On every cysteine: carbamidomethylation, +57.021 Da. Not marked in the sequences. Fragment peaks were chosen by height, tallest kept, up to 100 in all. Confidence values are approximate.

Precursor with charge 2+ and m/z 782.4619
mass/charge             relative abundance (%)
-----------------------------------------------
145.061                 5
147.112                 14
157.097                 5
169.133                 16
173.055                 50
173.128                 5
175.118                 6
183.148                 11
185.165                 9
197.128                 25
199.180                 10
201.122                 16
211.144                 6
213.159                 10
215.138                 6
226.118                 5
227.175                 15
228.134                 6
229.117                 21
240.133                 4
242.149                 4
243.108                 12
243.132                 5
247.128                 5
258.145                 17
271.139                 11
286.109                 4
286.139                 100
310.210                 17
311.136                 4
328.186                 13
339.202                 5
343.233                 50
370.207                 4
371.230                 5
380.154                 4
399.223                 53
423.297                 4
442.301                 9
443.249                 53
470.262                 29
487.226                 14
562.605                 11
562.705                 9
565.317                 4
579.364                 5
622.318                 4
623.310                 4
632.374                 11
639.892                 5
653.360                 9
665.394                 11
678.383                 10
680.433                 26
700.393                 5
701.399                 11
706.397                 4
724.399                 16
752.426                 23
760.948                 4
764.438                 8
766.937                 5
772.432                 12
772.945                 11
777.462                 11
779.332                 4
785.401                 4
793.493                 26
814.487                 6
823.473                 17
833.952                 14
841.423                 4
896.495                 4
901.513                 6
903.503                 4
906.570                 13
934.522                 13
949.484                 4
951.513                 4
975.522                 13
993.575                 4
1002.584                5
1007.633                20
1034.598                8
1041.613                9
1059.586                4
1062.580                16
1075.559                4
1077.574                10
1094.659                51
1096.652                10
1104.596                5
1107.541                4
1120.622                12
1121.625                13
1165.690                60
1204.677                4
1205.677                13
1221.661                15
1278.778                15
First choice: [Carbamyl]-ELLASTILTHVPVK
How sure: 0.99
Runners-up: none close
Formula: C71H122N18O21 | Calculated monoisotopic mass: 1562.9032 Da | Intensity explained: 47% | Protein match: DNA-directed RNA polymerase III subunit RPC2 (POLR3B, Q9NW08) | Location: 311-324 | Protein's organism: Homo sapiens | Observed mass: 1562.909 Da | Stretches of unproven order: L8-T9, P12-V13
Peak labels:
286.139 b2
1165.690 y11
399.223 b3
1094.659 y10
343.233 y3
173.055 b1
470.262 b4
793.493 y7
197.128 VP internal
1007.633 y9
258.145 a2
169.133 VP-CO internal
1278.778 y12
227.175 LL internal
147.112 y1
906.570 y8
199.180 LL-CO internal
442.301 y4
215.138 TI internal
371.230 a3
1104.596 b10-H2O
145.061 a1
700.393 b13-H2O^2+
579.364 y5
639.892 y12^2+

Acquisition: The sample was taken from Homo sapiens. Sample details: strain: NB4; material: cells; medium: RPMI-1640; method: label-free nanoLC-MS/MS, Q Exactive, Top10 HCD. enzyme=trypsin. Fragmentation was done with HCD.